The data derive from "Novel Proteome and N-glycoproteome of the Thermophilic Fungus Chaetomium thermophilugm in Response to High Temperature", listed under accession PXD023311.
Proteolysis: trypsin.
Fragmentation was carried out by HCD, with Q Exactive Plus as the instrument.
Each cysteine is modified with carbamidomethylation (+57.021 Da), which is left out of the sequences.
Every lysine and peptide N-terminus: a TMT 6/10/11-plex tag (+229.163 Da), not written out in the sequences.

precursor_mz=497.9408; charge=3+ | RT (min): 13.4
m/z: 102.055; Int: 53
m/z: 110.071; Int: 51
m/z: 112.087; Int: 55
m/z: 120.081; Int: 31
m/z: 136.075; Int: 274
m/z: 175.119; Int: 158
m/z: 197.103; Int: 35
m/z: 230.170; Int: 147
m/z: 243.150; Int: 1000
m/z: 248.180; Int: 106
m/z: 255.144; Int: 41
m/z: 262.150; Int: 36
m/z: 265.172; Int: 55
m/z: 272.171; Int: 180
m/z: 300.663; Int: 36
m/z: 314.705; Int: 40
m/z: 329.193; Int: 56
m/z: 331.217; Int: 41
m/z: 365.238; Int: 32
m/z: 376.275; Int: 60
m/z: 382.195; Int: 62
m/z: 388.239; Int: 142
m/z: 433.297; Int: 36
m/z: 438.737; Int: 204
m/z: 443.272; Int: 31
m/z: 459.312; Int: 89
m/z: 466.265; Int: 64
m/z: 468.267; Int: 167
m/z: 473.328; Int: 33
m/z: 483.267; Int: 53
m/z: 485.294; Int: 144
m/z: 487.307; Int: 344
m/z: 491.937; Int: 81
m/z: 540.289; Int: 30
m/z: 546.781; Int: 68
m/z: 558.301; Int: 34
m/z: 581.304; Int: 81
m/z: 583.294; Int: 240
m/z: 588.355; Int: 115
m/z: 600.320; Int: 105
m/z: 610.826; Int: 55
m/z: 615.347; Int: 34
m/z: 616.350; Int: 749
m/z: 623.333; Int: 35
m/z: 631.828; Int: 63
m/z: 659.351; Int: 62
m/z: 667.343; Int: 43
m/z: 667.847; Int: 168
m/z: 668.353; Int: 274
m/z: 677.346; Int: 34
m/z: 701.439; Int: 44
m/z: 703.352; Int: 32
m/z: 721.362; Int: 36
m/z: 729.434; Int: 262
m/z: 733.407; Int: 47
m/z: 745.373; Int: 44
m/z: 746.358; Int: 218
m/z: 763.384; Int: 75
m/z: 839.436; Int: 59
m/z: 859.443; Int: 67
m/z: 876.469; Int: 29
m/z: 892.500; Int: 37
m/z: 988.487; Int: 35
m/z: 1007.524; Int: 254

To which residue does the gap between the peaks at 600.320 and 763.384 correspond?
For a gap of 163.064, the match is tyrosine (Y), with residue mass 163.063.

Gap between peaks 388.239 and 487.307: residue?
The observed gap, 99.068, agrees with the residue mass of valine (V), 99.068.

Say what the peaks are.
243.150 is y(4) 2+, 616.350 is b(4), 487.307 is b(3), 136.075 is imm. Y, 729.434 is b(5), 1007.524 is b(7), 583.294 is y(5)-NH3, 746.358 is y(6)-NH3, 438.737 is y(7) 2+, 272.171 is y(2), 468.267 is y(4)-NH3, 175.119 is y(1), 230.170 is whole tag, 485.294 is y(4), 388.239 is b(2), 588.355 is a(4), 600.320 is y(5), 459.312 is a(3), 581.304 is y(10) 2+, 491.937 is precursor-H2O 3+, 763.384 is y(6), 859.443 is y(7)-NH3, 659.351 is b(10) 2+, 382.195 is y(6) 2+, 610.826 is b(9) 2+, 112.087 is imm. R-NH3, 102.055 is imm. E, 701.439 is a(5), 331.217 is b(1), 255.144 is y(2)-NH3, 892.500 is b(6), 300.663 is y(5) 2+, 988.487 is y(8)-NH3, 876.469 is y(7)

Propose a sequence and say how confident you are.
- TGVELYN(deam)GRPR (0.99)

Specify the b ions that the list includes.
b1, b2, b3, b4, b5, b6, b7, b9 and b10.